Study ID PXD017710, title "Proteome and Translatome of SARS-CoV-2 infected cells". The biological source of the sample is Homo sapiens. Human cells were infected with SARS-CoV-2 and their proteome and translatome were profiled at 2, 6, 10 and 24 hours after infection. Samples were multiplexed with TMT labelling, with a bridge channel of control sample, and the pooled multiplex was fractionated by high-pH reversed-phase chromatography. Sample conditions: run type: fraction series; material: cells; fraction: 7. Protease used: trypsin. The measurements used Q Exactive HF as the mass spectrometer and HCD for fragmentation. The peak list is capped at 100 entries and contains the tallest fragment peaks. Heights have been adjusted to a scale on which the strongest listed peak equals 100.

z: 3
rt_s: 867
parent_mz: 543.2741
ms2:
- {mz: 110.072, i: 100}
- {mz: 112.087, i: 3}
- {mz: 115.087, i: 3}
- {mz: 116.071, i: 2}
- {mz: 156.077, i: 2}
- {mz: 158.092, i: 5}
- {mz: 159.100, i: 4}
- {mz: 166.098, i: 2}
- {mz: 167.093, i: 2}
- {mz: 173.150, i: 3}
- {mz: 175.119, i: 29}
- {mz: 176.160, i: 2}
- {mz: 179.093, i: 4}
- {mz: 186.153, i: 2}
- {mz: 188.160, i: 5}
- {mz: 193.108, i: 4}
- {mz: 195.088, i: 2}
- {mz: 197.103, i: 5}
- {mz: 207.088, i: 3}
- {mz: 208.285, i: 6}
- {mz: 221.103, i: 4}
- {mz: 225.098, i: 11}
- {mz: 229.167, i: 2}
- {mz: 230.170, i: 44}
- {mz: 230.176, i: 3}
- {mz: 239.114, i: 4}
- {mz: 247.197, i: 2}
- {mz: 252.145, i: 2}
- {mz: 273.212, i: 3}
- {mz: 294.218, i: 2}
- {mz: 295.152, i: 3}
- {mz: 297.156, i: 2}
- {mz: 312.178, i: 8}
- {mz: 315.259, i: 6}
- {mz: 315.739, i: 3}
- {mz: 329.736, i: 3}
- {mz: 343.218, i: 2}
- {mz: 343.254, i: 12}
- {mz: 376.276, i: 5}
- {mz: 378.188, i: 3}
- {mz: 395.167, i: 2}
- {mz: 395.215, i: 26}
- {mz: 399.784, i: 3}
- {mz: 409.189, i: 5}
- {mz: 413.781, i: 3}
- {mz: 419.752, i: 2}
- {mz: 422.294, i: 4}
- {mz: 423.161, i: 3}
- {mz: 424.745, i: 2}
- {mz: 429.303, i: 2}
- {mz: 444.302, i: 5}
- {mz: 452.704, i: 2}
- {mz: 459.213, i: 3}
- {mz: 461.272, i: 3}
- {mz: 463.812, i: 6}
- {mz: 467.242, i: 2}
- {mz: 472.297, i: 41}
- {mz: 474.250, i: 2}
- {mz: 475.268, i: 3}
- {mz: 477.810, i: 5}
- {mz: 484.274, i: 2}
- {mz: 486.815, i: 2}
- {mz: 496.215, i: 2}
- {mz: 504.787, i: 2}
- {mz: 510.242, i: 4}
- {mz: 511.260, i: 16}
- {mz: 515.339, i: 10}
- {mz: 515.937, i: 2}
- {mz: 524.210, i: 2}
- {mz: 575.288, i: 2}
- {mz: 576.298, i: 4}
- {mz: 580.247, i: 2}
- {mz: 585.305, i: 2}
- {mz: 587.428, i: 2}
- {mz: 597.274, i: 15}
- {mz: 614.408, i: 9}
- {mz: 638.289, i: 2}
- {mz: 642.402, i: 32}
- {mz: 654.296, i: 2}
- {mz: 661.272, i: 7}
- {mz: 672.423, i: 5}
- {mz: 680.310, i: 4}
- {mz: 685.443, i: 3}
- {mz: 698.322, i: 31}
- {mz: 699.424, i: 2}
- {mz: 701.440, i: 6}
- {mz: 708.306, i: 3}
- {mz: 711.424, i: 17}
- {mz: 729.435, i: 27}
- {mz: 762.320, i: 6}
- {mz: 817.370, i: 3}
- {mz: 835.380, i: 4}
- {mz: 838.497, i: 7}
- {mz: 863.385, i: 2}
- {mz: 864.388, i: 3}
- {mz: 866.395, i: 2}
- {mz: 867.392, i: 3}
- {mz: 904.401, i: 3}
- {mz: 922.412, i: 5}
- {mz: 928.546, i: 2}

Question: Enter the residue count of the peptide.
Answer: The peptide is 12 residues long.

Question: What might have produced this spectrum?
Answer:
#1 (+229.16)-LEAVSHTSDM(+15.99)HR, high, 99%

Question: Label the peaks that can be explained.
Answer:
H immonium 110.072
R-NH3 immonium 112.087
y1-NH3 158.092
y1 175.119
internal SH-CO 197.103
internal SH-H2O 207.088
internal HT-H2O 221.103
internal SH 225.098
whole tag 230.170
internal HT 239.114
y2-NH3 295.152
y2 312.178
a1 315.259
b1 343.254
y3-CH4SO 395.215
b6-H2O++ 424.745
a2 444.302
y3 459.213
b2 472.297
b7-H2O++ 475.268
b7++ 484.274
y4-CH4SO 510.242
a3 515.339
b9-H2O++ 576.298
b9++ 585.305
y5-CH4SO 597.274
a4 614.408
b4 642.402
y5 661.272
y6-CH4SO 698.322
a5 701.440
b5-H2O 711.424
b5 729.435
y6 762.320
y7-CH4SO 835.380
y8-CH4SO 922.412

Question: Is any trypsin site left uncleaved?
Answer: No.

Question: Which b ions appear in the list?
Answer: b1, b2, b4, b5, b7 and b9.

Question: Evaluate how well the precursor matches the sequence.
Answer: The m/z calculates to 543.2735, so the error is +1.1 ppm.